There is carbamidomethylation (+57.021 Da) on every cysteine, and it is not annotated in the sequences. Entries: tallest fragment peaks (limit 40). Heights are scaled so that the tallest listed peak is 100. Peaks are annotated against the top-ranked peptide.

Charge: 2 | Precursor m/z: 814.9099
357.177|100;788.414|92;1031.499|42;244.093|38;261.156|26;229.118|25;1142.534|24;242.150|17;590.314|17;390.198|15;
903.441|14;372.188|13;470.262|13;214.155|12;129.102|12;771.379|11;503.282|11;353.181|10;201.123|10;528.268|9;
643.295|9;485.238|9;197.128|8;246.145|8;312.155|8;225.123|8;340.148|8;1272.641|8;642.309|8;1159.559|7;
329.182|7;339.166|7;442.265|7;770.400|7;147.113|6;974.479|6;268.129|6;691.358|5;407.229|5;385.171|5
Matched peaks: 147.113 y1 +K, 261.156 y2 +N, 390.198 y3 +E, 503.282 y4 +L, 590.314 y5 +S, 691.358 y6 +T, 788.414 y7 +P, 903.441 y8 +D, 974.479 y9 +A, 1031.499 y10 +G, 1159.559 y11 +Q, 1272.641 y12 +L, 229.118 b2 +ID, 357.177 b3 +Q, 470.262 b4 +L, 129.102 y1-H2O, 372.188 y3-H2O, 770.400 y7-H2O, 1142.534 y11-NH3, 339.166 b3-H2O, 340.148 b3-NH3, 201.123 a2, 329.182 a3, 442.265 a4, 214.155 internal-QL-CO, 242.150 internal-QL, 244.093 internal-DQ, 385.171 internal-ADPT, 485.238 internal-DQLQ, 528.268 internal-PTSLE, 642.309 internal-PTSLEN
Assignment: IDQLQGADPTSLENK (confident)
Chemical formula: C68H113N19O27 | Precursor error: -0.1 ppm | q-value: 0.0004 | From protein: SFRICE_000812 (LOC118262944, A0A2H1VHQ7) | Organism: Spodoptera frugiperda | Residues the ladder does not order: I1-D2

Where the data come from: Species in the dataset: Spodoptera frugiperda and Trichoplusia ni. Recorded for this sample: strain: Sf21; material: cells; extract: tryptic peptides, high pH reversed-phase prefractionated; method: MaxQuant Andromeda peak list, HCD FTMS. Peptides were generated by digestion with trypsin. Fragment m/z values are singly charged equivalents where a charge could be assigned, and as recorded otherwise.